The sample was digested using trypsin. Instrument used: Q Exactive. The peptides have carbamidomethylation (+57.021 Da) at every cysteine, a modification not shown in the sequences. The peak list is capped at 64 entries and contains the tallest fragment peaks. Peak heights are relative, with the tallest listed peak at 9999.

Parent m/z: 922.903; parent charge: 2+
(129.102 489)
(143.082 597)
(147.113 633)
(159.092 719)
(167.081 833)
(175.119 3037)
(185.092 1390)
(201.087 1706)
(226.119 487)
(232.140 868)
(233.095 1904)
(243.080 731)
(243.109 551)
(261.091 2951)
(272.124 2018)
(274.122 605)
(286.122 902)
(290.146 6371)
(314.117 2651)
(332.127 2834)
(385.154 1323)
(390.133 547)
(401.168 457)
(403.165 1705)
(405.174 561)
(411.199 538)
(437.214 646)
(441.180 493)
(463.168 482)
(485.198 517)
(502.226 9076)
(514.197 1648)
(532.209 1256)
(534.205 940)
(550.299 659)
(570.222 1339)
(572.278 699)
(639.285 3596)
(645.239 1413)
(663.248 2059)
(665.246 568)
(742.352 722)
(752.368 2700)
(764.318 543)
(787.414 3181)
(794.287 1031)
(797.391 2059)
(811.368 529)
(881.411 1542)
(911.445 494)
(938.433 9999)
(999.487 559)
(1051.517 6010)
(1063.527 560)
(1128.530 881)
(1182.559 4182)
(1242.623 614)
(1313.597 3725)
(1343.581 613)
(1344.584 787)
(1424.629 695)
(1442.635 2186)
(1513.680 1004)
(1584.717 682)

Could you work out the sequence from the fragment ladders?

For the precursor at m/z 922.903 in charge state 2+, the neutral mass is 1843.791 Da.

Stepping through the y ions from the C-terminus, beginning from water plus a proton (19.018):
y1 175.119: +156.101 = R
y2 290.146: +115.027 = D
y3 405.174: +115.028 = D
y4 502.226: +97.052 = P
y5 639.285: +137.059 = H
y6 752.368: +113.083 = L/I
y7 881.411: +129.043 = E
y8 938.433: +57.022 = G
y9 1051.517: +113.084 = L/I
y10 1182.559: +131.042 = M
y11 1313.597: +131.038 = M
y12 1442.635: +129.038 = E
y13 1513.680: +71.045 = A
y14 1584.717: +71.037 = A
Gap between the last y ion and the whole peptide (MH+): 260.08 = maybe E + M; order not shown

Here is the b series, read from the N-terminus and starting from a proton (1.007):
b2 261.091: +260.084 = maybe E + M; order not shown
b3 332.127: +71.036 = A
b4 403.165: +71.038 = A
b5 532.209: +129.044 = E
b6 663.248: +131.039 = M
b7 794.287: +131.039 = M
b(n) 1343.581: +549.294 = a gap, not read here

These steps get as far as (260.084 Da)AAEMMLGELHPDDR, leaving the gaps open. L stands for leucine or isoleucine, which have the same mass.

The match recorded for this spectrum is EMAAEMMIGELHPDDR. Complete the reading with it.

Gap 260.084 -> EM (260.083)
Calculated mass 1843.790 Da; observed 1843.791 Da.

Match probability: 99%
Ions assigned: y1 175.119 | y2 290.146 | y3 405.174 | y4 502.226 | y5 639.285 | y6 752.368 | y7 881.411 | y8 938.433 | y9 1051.517 | y10 1182.559 | y11 1313.597 | y12 1442.635 | y13 1513.680 | y14 1584.717 | b2 261.091 | b3 332.127 | b4 403.165 | b5 532.209 | b6 663.248 | b7 794.287 | b12 1343.581 | y4-NH3 485.198 | y12-H2O 1424.629 | b2-H2O 243.080 | b3-H2O 314.117 | b4-H2O 385.154 | b5-H2O 514.197 | b6-H2O 645.239 | a2 233.095 | internal AA 143.082 | internal AE 201.087 | internal AAE 272.124 | internal MAA 274.122 | internal GELH 437.214 | internal AEMM 463.168 | b12 isotope 1344.584
Likely interfering peptide: AYHEQLSVAEITNSCFEPANQMVK/3 at m/z 922.77, with y1 147.113 | b6 742.352 | y7 787.414 | b9 999.487 | y9 1063.527 | b10 1128.530